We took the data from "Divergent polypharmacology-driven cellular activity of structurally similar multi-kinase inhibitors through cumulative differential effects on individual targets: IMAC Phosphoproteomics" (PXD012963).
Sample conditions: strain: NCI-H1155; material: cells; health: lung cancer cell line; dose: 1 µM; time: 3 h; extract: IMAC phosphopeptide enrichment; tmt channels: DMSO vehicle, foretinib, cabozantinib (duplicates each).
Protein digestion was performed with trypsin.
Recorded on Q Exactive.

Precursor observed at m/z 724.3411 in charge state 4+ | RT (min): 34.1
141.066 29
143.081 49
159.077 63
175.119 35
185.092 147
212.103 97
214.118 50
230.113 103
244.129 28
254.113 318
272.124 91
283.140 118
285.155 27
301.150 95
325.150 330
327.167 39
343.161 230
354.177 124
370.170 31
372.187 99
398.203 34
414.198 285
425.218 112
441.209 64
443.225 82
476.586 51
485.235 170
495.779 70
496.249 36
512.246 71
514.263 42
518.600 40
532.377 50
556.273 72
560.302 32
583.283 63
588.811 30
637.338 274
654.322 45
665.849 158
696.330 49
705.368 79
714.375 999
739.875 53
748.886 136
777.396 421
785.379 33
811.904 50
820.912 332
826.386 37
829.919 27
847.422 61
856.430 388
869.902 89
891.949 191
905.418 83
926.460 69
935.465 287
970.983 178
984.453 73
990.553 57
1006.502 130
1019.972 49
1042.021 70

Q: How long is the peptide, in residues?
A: Peptide length = 31 residues.

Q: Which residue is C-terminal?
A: Arginine, symbol R.

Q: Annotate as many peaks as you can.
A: 175.119 is y1, 532.377 is y2, 990.553 is y8, 495.779 is y8^2+, 560.302 is y9^2+, 588.811 is y10^2+, 637.338 is y11^2+, 665.849 is y12^2+, 714.375 is y13^2+, 476.586 is y13^3+, 826.386 is y15^2+, 869.902 is y16^2+, 905.418 is y17^2+, 984.453 is y19^2+, 1019.972 is y20^2+, 185.092 is b2, 272.124 is b3, 343.161 is b4, 414.198 is b5, 485.235 is b6, 556.273 is b7, 785.379 is b10, 705.368 is y13-H2O^2+, 748.886 is y14-H3PO4^2+, 777.396 is y15-H3PO4^2+, 820.912 is y16-H3PO4^2+, 891.949 is y18-H3PO4^2+, 935.465 is y19-H3PO4^2+, 970.983 is y20-H3PO4^2+, 1006.502 is y21-H3PO4^2+, 1042.021 is y22-H3PO4^2+, 254.113 is b3-H2O, 325.150 is b4-H2O, 696.330 is b9-H2O, 244.129 is a3, 141.066 is internal AS-H2O, 143.081 is internal AA, 159.077 is internal AS, 212.103 is internal GPG, 214.118 is internal AAA, 230.113 is internal ASA, 285.155 is internal AAAA, 301.150 is internal ASAA

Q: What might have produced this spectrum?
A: [Acetyl]-AASAAAASAAAASAASGS[Phospho]PGPGEGSAGGEK[TMT6plex]R - firm

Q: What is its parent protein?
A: Transcription intermediary factor 1-beta (TRIM28, Q13263), residues 2 to 32.